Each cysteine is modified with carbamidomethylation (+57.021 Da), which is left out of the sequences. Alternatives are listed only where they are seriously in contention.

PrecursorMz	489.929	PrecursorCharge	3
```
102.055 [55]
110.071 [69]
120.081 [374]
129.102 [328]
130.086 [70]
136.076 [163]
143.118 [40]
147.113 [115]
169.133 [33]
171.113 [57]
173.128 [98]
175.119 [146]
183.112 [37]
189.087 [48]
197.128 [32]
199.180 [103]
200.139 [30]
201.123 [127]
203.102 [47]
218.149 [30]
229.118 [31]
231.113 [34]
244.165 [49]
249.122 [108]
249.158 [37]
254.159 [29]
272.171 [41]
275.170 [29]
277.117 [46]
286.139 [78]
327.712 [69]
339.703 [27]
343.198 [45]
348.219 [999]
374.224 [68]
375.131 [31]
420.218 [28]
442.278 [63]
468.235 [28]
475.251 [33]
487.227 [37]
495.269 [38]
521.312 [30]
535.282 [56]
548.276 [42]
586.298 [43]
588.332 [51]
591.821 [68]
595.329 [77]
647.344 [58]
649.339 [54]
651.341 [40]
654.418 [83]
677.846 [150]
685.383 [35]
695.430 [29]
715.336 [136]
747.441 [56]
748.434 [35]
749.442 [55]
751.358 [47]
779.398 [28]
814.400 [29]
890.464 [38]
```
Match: LGDLCVDPRPAVR - 99%
Mods: only the fixed ones
Chemical formula: C62H106N20O19S
Theoretical neutral mass: 1466.7664 Da
Matched intensity: 35%
Bonds covered: 7 of 12
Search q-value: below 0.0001
Peak assignments:
143.118,a_2
171.113,b_2
175.119,y_1
286.139,b_3
339.703,y_6-NH3++
348.219,y_6++
375.131,int CVD
442.278,y_4
535.282,y_9++
591.821,y_10++
649.339,y_11++
677.846,y_12++
695.430,y_6

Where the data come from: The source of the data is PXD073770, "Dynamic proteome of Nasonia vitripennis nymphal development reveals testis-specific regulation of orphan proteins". The sample derives from Nasonia vitripennis. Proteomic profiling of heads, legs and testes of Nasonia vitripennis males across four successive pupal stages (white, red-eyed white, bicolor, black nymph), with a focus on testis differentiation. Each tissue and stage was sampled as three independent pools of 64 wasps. Protein digestion was performed with trypsin. Recorded on Q Exactive HF.